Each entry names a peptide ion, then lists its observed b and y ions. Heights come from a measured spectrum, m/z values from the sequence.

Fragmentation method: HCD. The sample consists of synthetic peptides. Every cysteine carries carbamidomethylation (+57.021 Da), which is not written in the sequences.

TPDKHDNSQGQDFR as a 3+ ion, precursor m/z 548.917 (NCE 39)
[175.119]=0.133 (y(1))
[199.108]=0.048 (b(2))
[314.135]=0.023 (b(3))
[322.187]=1.000 (y(2))
[347.661]=0.028 (b(6)++)
[419.196]=0.017 (y(7)++)
[437.214]=0.117 (y(3))
[442.230]=0.036 (b(4))
[448.199]=0.055 (b(8)++)
[540.739]=0.018 (b(10)++)
[565.273]=0.108 (y(4))
[602.260]=0.075 (y(10)++)
[622.294]=0.519 (y(5))
[662.282]=0.025 (b(12)++)
[666.308]=0.063 (y(11)++)
[694.315]=0.025 (b(6))
[723.821]=0.031 (y(12)++)
[750.353]=0.098 (y(6))
[772.348]=0.057 (y(13)++)
[837.385]=0.095 (y(7))
[895.390]=0.026 (b(8))
[951.428]=0.073 (y(8))
[1066.455]=0.074 (y(9))

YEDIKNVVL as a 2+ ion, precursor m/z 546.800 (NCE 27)
[132.102]=0.250 (y(1))
[231.170]=0.159 (y(2))
[293.113]=0.285 (b(2))
[382.185]=0.014 (b(6)++)
[408.140]=0.131 (b(3))
[431.719]=0.215 (b(7)++)
[481.253]=0.073 (b(8)++)
[521.224]=0.075 (b(4))
[572.377]=0.078 (y(5))
[649.319]=0.031 (b(5))
[685.461]=0.051 (y(6))
[763.362]=0.130 (b(6))
[800.488]=0.316 (y(7))
[862.430]=1.000 (b(7))
[929.530]=0.077 (y(8))
[961.499]=0.311 (b(8))

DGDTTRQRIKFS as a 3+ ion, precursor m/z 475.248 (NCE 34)
[106.050]=0.609 (y(1))
[173.056]=0.308 (b(2))
[253.118]=0.218 (y(2))
[288.083]=0.128 (b(3))
[381.213]=0.048 (y(3))
[389.130]=0.013 (b(4))
[389.732]=0.031 (y(6)++)
[465.723]=0.130 (b(8)++)
[467.783]=0.032 (y(7)++)
[494.297]=0.034 (y(4))
[518.307]=0.123 (y(8)++)
[522.265]=0.045 (b(9)++)
[568.830]=0.658 (y(9)++)
[586.313]=1.000 (b(10)++)
[626.344]=0.691 (y(10)++)
[654.855]=0.812 (y(11)++)
[659.847]=0.282 (b(11)++)
[778.457]=0.021 (y(6))

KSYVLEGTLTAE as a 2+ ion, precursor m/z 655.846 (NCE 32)
[148.060]=1.000 (y(1))
[219.098]=0.570 (y(2))
[320.145]=0.090 (y(3))
[478.266]=0.123 (b(4))
[591.350]=0.203 (b(5))
[720.393]=0.172 (b(6))
[878.462]=0.327 (b(8))
[991.546]=0.213 (b(9))
[1092.594]=0.097 (b(10))

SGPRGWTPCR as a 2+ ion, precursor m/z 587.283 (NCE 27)
[175.119]=1.000 (y(1))
[371.685]=0.114 (b(7)++)
[398.215]=0.334 (b(4))
[420.212]=0.101 (b(8)++)
[432.202]=0.631 (y(3))
[500.227]=0.147 (b(9)++)
[515.256]=0.170 (y(8)++)
[533.250]=0.320 (y(4))
[641.315]=0.192 (b(6))
[719.329]=0.178 (y(5))
[742.363]=0.934 (b(7))
[776.351]=0.754 (y(6))
[999.447]=0.561 (b(9))